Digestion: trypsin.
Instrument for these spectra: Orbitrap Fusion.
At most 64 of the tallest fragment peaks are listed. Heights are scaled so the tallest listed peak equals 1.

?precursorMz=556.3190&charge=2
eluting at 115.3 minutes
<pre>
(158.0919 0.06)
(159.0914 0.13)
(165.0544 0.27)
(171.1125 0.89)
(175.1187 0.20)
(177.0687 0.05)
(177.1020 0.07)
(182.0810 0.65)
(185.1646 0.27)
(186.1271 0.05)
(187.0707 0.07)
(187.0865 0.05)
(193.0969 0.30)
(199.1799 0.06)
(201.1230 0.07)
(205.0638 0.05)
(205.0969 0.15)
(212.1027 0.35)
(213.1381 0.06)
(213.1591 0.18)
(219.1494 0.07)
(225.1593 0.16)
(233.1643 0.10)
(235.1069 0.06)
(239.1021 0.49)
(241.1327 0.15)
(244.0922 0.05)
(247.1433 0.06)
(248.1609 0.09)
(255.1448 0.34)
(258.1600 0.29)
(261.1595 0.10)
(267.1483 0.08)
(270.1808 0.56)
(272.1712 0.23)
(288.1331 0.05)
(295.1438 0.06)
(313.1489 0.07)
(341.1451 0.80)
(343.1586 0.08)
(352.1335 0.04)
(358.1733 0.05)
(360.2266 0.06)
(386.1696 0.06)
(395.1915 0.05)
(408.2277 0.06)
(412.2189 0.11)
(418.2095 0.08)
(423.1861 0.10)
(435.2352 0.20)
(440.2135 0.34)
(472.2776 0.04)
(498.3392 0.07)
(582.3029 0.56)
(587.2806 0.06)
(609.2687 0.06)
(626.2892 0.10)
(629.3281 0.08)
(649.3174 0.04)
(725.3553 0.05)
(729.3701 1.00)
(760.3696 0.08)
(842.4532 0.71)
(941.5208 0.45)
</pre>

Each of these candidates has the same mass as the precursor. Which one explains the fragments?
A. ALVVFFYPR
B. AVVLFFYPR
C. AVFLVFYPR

B - AVVLFFYPR. For the b and y ions, the match counts are 5 for A, 9 for B and 6 for C.

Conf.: 99%
Identified fragments: y1-NH3 = 158.09; b2 = 171.11; y1 = 175.12; int. VL-CO = 185.16; int. VL = 213.16; int. LF-CO = 233.16; y2-NH3 = 255.14; int. LF = 261.16; int. FF-CO = 267.15; b3 = 270.18; y2 = 272.17; int. FF = 295.14; int. VLF = 360.23; int. LFF = 408.23; y3-NH3 = 418.21; y3 = 435.24; y4 = 582.30; y5 = 729.37; y6 = 842.45; y7 = 941.52